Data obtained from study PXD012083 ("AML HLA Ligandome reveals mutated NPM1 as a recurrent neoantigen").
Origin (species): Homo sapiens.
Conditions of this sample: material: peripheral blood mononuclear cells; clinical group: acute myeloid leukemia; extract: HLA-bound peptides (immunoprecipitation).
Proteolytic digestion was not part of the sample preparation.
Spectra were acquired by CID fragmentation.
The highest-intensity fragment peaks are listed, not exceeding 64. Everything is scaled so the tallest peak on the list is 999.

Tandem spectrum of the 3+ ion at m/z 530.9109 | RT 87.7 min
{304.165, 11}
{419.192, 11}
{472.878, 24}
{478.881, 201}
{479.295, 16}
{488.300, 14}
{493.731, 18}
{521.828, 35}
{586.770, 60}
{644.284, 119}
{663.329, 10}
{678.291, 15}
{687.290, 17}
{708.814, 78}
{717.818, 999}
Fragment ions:
| m/z | ion |
|---|---|
| 644.284 | y11(2+) |
| 717.818 | y12(2+) |
| 478.881 | y12(3+) |
| 708.814 | b12(2+) |
Interpretation: RFMDDIACMIGYR, probability 30%
Measured neutral mass: 1589.711 Da